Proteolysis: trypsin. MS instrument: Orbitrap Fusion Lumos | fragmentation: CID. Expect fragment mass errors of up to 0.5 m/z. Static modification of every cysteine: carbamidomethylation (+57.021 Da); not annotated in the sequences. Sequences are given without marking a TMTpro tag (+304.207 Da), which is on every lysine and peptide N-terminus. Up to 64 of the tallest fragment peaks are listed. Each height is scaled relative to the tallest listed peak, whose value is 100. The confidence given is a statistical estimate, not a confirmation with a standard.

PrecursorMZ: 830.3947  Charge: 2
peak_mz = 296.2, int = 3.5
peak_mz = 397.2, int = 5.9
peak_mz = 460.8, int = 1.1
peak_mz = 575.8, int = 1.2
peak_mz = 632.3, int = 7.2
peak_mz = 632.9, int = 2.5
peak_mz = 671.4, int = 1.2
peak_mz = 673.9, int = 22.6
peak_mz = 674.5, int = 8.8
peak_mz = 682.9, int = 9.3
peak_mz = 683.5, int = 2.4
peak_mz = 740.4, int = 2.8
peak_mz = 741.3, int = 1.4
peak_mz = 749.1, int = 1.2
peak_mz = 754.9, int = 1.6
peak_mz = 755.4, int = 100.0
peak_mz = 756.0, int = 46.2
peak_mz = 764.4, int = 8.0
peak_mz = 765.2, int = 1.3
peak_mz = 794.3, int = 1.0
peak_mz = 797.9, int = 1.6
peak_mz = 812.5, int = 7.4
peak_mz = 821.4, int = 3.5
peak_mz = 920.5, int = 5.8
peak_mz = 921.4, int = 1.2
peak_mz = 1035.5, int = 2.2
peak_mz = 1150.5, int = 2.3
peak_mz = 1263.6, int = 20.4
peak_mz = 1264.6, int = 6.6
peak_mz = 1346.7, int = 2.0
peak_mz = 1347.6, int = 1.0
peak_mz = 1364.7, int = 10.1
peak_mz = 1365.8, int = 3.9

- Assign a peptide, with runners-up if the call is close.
  DQCIVDDITYN [0.99]

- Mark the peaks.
  y_2 = 296.2; y_3 = 397.2; y_6 = 740.4; y_6 13C = 741.3; b_5 = 920.5; b_5 13C = 921.4; b_6 = 1035.5; b_7 = 1150.5; b_8 = 1263.6; b_8 13C = 1264.6; b_9-18 = 1346.7; b_9 = 1364.7; b_9 13C = 1365.8

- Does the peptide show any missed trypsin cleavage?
  There are none.